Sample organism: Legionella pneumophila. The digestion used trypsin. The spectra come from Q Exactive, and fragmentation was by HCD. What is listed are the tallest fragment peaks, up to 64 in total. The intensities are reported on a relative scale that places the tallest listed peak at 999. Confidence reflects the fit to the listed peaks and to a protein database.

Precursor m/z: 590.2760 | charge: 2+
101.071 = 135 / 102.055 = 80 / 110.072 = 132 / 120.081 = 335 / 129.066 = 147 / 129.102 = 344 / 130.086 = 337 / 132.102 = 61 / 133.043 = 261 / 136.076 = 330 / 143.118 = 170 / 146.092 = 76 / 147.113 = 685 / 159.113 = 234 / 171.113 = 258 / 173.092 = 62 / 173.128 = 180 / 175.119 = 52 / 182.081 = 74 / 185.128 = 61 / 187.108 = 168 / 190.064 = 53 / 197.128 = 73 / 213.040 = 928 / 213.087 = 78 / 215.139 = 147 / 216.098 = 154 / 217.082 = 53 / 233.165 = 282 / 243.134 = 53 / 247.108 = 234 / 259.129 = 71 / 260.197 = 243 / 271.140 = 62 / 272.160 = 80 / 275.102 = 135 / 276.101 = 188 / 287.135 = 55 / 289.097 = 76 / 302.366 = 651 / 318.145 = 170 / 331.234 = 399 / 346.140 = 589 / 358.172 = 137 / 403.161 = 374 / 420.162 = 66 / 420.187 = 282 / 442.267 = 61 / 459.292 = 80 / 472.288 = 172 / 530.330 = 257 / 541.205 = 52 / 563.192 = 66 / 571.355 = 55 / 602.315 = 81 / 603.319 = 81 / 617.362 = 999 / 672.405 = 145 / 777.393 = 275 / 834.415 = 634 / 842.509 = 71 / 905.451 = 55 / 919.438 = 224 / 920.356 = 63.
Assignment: (-17.03)-QYAGC(+57.02)SAQALK
Certainty: 99%
Modifications: cyclisation to pyroglutamate on the N-terminus and carbamidomethylation on C5
Elemental formula: C50H78N14O17S
Calculated mass: 1178.5390 Da
Intensity explained: 55%
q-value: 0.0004
Precursor neutral mass: 1178.537 Da
Ions assigned:
101.071 = 135 <immonium Q> / 102.055 = 80 <?> / 110.072 = 132 <?> / 120.081 = 335 <?> / 129.066 = 147 <AG internal> / 129.102 = 344 <y1-H2O> / 130.086 = 337 <y1-NH3> / 132.102 = 61 <?> / 133.043 = 261 <immonium C(cam)> / 136.076 = 330 <immonium Y> / 143.118 = 170 <?> / 146.092 = 76 <?> / 147.113 = 685 <y1> / 159.113 = 234 <?> / 171.113 = 258 <?> / 173.092 = 62 <?> / 173.128 = 180 <?> / 175.119 = 52 <?> / 182.081 = 74 <?> / 185.128 = 61 <AL internal> / 187.108 = 168 <?> / 190.064 = 53 <?> / 197.128 = 73 <?> / 213.040 = 928 <?> / 213.087 = 78 <?> / 215.139 = 147 <?> / 216.098 = 154 <?> / 217.082 = 53 <?> / 233.165 = 282 <?> / 243.134 = 53 <?> / 247.108 = 234 <a2> / 259.129 = 71 <?> / 260.197 = 243 <y2> / 271.140 = 62 <AQA internal> / 272.160 = 80 <?> / 275.102 = 135 <b2> / 276.101 = 188 <?> / 287.135 = 55 <SAQ internal> / 289.097 = 76 <AGC(+57.02) internal> / 302.366 = 651 <?> / 318.145 = 170 <a3> / 331.234 = 399 <y3> / 346.140 = 589 <b3> / 358.172 = 137 <SAQA internal> / 403.161 = 374 <b4> / 420.162 = 66 <?> / 420.187 = 282 <?> / 442.267 = 61 <y4-NH3> / 459.292 = 80 <y4> / 472.288 = 172 <?> / 530.330 = 257 <y5> / 541.205 = 52 <?> / 563.192 = 66 <b5> / 571.355 = 55 <?> / 602.315 = 81 <?> / 603.319 = 81 <?> / 617.362 = 999 <y6> / 672.405 = 145 <?> / 777.393 = 275 <y7> / 834.415 = 634 <y8> / 842.509 = 71 <?> / 905.451 = 55 <y9> / 919.438 = 224 <?> / 920.356 = 63 <b9>.